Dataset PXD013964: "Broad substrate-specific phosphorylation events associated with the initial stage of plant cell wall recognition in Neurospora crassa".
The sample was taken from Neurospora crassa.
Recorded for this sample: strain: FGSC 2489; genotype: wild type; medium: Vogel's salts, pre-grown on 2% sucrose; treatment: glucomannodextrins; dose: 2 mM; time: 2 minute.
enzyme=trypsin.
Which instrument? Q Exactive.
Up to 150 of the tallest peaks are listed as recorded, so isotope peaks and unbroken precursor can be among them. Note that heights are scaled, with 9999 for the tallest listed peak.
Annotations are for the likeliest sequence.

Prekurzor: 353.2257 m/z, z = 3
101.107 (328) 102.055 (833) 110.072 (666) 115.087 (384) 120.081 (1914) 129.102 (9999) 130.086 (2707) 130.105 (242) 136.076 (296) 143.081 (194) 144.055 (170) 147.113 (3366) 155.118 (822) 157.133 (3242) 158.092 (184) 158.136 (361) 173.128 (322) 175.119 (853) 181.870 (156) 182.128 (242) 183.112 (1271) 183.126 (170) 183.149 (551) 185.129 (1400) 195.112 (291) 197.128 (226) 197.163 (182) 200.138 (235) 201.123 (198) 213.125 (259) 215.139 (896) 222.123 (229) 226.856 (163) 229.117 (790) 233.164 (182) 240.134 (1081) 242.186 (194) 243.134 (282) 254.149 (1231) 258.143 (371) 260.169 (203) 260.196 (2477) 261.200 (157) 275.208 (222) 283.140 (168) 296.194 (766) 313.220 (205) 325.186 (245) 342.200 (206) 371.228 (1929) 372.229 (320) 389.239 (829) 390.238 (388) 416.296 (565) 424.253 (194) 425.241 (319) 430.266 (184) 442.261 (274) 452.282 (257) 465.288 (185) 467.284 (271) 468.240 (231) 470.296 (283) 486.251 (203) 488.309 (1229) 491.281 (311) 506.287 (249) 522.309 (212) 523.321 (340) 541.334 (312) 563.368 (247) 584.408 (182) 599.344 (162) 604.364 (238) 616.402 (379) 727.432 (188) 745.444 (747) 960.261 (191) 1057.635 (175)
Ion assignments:
129.10  y1-H2O
147.11  y1
130.09  y1-NH3
260.20  y2
371.23  y3-H2O
183.11  b2-NH3
488.31  y4
102.06  imm E
389.24  y3
296.19  b3-NH3
745.44  y6
616.40  y5
101.11  a1
372.23  y3-H2O iso1
425.24  b4-NH3
470.30  y4-H2O
442.26  b4
213.13  b4-NH3++
182.13  b2-H2O
130.11  y1-H2O iso1
200.14  b2
342.20  internal VEL
313.22  b3
424.25  b4-H2O
242.19  y2-H2O
727.43  y6-H2O
465.29  y8++
261.20  y2 iso1
Likeliest peptide: KALEKVELK
Estimated probability: 99%
Mass error: +0.9 ppm | Matched intensity: 57% | Source protein: Large ribosomal subunit protein uL3 (rpl-3, P59671) | Protein's organism: Neurospora crassa | Residues the ladder does not order: none